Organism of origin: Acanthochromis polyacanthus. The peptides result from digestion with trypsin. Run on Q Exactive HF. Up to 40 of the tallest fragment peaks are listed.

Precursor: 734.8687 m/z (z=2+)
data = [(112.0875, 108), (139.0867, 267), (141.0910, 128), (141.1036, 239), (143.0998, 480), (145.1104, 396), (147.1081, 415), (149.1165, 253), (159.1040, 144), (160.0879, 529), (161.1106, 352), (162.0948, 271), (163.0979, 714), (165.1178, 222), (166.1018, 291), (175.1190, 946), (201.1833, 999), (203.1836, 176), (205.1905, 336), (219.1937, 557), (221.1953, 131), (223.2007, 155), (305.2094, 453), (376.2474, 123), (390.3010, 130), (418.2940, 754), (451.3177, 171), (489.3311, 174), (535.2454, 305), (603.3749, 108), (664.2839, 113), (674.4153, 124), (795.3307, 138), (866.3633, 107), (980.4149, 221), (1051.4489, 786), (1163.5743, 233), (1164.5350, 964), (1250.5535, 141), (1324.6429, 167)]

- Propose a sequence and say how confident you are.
  [+304.2054]-IANAMEGSSER
Confidence in the match: near certain, 99%

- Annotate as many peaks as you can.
  y1+ at 175.1190, y5+ at 535.2454, y6+ at 664.2839, y7+ at 795.3307, y8+ at 866.3633, y9+ at 980.4149, y10+ at 1051.4489, b1+ at 418.2940, b2+ at 489.3311, b3+ at 603.3749, b4+ at 674.4153, a1+ at 390.3010, imm. R-NH3 at 112.0875, tag ion at 305.2094

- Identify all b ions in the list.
  b1, b2, b3 and b4.

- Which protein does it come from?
  Poly(rC) binding protein 3 (A0A3Q1HX23), residues 271 to 281 (shared; other genes: 2).

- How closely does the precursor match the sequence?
  A theoretical m/z of 734.8720 puts the error at -4.5 ppm.